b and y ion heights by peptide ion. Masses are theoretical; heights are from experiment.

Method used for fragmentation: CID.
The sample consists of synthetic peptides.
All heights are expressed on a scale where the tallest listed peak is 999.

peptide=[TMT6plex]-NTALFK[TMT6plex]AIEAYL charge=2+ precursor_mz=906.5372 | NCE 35
344.213 [30] b1
445.261 [30] b2
516.298 [50] b3
567.358 [110] b6^2+
602.876 [280] b7^2+
629.382 [70] b4
659.418 [330] b8^2+
679.366 [10] y6
684.410 [20] y10^2+
723.940 [949] b9^2+
734.934 [10] y11^2+
759.458 [999] b10^2+
776.450 [80] b5
840.990 [589] b11^2+
1036.624 [60] y7
1133.708 [40] b6
1183.692 [60] y8
1204.745 [30] b7
1296.776 [40] y9
1317.829 [20] b8
1367.814 [20] y10
1468.861 [30] y11

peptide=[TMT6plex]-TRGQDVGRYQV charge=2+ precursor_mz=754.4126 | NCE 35
394.217 [20] b5^2+
487.319 [30] b2
544.340 [10] b3
550.312 [100] b8^2+
589.307 [20] y10^2+
622.331 [90] y5
631.844 [60] b9^2+
672.399 [50] b4
695.873 [290] b10^2+
721.399 [999] y6
787.426 [869] b5
836.426 [10] y7
886.494 [20] b6
943.516 [10] b7
1021.506 [50] y9

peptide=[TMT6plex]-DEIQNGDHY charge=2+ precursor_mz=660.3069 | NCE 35
319.140 [298] y2
345.197 [106] b1
423.691 [53] y7^2+
434.167 [32] y3
474.240 [159] b2
488.212 [42] y8^2+
491.188 [74] y4
569.770 [999] b8^2+
587.324 [181] b3
605.231 [106] y5
715.382 [244] b4
733.290 [32] y6
829.425 [181] b5
846.374 [85] y7
886.447 [106] b6
975.417 [53] y8
1001.474 [999] b7

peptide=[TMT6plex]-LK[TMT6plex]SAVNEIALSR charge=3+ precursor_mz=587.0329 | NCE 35
175.119 [20] y1
262.151 [10] y2
343.254 [40] b1
350.760 [50] b2^2+
375.235 [20] y3
394.276 [70] b3^2+
429.794 [200] b4^2+
446.272 [100] y4
479.328 [140] b5^2+
536.350 [210] b6^2+
559.356 [190] y5
600.871 [529] b7^2+
657.413 [260] b8^2+
688.399 [30] y6
692.932 [470] b9^2+
700.512 [60] b2
708.922 [140] y11^2+
749.474 [90] b10^2+
787.544 [10] b3
792.990 [190] b11^2+
802.442 [999] y7
858.581 [20] b4
901.510 [70] y8
972.547 [20] y9
1059.579 [40] y10

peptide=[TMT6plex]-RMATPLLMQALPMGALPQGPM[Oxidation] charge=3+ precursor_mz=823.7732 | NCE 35
263.106 [20] y2
320.127 [40] y3
450.270 [10] b6^2+
506.812 [20] b7^2+
545.239 [370] y5
572.333 [30] b8^2+
588.349 [20] b3
636.362 [50] b9^2+
658.323 [50] y6
671.880 [130] b10^2+
689.397 [10] b4
728.422 [549] b11^2+
729.360 [90] y7
776.949 [30] b12^2+
786.381 [20] y8
906.498 [110] b15^2+
917.422 [10] y9
963.040 [999] b16^2+
1011.567 [20] b17^2+
1012.617 [20] b7
1014.475 [210] y10
1075.596 [210] b18^2+
1104.107 [130] b19^2+
1127.559 [20] y11
1198.596 [10] y12
1326.654 [10] y13

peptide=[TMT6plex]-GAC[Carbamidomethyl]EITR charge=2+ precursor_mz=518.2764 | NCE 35
175.119 [310] y1
259.650 [30] y4^2+
276.167 [60] y2
287.192 [70] b1
339.666 [20] y5^2+
358.229 [180] b2
375.184 [90] y6^2+
389.251 [519] y3
647.302 [999] b4
678.324 [130] y5
749.361 [80] y6
760.386 [480] b5
861.434 [480] b6